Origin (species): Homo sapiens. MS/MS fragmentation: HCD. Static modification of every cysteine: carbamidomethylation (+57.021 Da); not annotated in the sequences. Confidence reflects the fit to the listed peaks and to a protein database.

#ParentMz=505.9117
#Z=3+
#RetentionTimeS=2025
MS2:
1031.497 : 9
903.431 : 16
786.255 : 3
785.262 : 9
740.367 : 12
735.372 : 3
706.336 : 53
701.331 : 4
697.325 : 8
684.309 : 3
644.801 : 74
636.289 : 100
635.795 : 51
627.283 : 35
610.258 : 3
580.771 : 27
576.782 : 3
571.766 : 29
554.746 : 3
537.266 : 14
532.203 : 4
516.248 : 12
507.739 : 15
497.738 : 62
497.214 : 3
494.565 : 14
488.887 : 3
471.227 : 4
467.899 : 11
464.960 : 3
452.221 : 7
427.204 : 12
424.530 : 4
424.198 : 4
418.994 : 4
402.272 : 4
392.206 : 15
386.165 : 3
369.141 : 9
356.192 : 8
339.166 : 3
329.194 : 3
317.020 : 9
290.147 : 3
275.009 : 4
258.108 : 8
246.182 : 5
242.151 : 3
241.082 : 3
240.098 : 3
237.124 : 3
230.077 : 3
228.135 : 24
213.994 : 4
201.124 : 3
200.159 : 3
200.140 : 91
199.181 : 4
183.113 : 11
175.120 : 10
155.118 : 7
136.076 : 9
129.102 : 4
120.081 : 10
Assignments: 175.120 [y1 +R], 290.147 [y2 +D], 427.204 [y3 +H], 627.283 [y5 +EA], 740.367 [y6 +L], 903.431 [y7 +Y], 452.221 [y7^2+], 1031.497 [y8 +Q], 516.248 [y8^2+], 580.771 [y9^2+ +E], 644.801 [y10^2+ +Q], 701.331 [y11^2+ +L], 467.899 [y11^3+], 228.135 [b2 +NL], 356.192 [b3 +Q], 610.258 [y5-NH3], 507.739 [y8-NH3^2+], 571.766 [y9-H2O^2+], 635.795 [y10-H2O^2+], 636.289 [y10-NH3^2+], 339.166 [b3-NH3], 200.140 [a2], 240.098 [internal QE-H2O], 242.151 [internal LQ], 258.108 [internal QE], 386.165 [internal QEQ], 136.076 [Y immonium]
Candidates, best first:
- NLQEQYLEAHDR [confident]
Formula: C64H98N20O23 | Intensity explained: 65% | Protein match: Nuclear autoantigenic sperm protein (NASP, P49321) | Protein's organism: Homo sapiens | Precursor neutral mass: 1514.713 Da | Stretches of unproven order: E8-A9